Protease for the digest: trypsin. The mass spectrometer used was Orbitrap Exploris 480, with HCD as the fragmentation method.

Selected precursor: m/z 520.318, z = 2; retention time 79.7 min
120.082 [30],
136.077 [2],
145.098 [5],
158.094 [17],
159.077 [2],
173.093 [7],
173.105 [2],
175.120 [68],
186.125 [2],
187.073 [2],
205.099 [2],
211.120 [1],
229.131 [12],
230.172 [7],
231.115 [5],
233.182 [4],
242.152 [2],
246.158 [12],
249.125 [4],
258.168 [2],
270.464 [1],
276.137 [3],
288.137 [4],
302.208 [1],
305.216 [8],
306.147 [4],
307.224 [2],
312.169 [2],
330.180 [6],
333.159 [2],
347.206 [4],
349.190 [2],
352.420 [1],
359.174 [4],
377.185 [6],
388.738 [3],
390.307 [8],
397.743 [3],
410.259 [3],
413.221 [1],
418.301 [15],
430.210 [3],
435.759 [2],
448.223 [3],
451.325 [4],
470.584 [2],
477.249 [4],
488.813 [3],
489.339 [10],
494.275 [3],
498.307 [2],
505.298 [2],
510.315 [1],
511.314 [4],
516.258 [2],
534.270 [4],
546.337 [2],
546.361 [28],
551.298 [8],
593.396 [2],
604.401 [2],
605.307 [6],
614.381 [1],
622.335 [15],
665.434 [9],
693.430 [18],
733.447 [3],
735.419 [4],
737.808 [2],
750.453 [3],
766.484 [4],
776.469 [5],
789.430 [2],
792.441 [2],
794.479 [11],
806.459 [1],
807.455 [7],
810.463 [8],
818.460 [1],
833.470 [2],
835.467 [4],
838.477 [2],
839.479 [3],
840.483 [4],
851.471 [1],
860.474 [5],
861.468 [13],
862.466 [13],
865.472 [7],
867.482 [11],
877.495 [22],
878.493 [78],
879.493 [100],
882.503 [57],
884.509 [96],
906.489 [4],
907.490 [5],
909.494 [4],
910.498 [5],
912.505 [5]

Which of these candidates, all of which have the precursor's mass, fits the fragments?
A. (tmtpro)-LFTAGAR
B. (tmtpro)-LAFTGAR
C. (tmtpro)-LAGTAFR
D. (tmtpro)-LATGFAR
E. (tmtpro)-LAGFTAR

Best fit: E

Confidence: confident
Identified fragments:
immonium F 120.082
y1-NH3 158.094
y1 175.120
y2-NH3 229.131
y2 246.158
int. AGF 276.137
int. GFT-H2O 288.137
cleaved tag 305.216
int. GFT 306.147
y3-NH3 330.180
y3 347.206
int. AGFT 377.185
a1 390.307
b1 418.301
y4-NH3 477.249
b2 489.339
y4 494.275
precursor-H2O(2+) 511.314
y5-NH3 534.270
b3 546.361
y5 551.298
y6-NH3 605.307
y6 622.335
a4 665.434
b4 693.430
a5 766.484
b5-H2O 776.469
b5 794.479